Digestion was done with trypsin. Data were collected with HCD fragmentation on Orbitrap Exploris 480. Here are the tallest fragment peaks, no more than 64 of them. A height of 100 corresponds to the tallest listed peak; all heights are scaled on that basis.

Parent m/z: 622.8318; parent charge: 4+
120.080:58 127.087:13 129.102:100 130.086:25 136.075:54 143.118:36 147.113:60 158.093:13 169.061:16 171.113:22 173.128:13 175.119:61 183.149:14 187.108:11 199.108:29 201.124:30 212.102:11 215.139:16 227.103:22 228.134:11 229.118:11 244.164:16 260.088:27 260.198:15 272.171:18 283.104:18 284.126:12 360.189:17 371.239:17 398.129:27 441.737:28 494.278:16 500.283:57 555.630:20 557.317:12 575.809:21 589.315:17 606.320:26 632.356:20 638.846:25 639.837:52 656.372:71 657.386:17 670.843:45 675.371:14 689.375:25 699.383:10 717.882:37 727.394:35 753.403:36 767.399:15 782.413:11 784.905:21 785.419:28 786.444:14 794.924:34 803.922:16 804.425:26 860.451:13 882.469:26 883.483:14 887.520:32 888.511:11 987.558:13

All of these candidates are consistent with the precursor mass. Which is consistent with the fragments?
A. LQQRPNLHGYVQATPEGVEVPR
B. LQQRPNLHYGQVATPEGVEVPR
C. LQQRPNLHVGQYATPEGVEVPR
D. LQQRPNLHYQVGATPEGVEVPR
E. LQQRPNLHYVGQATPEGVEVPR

Option D: LQQRPNLHYQVGATPEGVEVPR.

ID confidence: 99%
Marked peaks: 656.372 [y6] | 175.119 [y1] | 500.283 [y4] | 136.075 [imm. Y] | 639.837 [b10++] | 717.882 [b12++] | 753.403 [b13++] | 794.924 [b14-H2O++] | 785.419 [y7] | 441.737 [y8++] | 882.469 [y8] | 804.425 [b14++ iso1] | 689.375 [b11++] | 575.809 [b9++] | 272.171 [y2] | 371.239 [y3] | 803.922 [b14++] | 494.278 [b8++] | 767.399 [y7-H2O] | 158.093 [y1-NH3] | 987.558 [b8] | 284.126 [int. PEG] | 228.134 [int. VGA]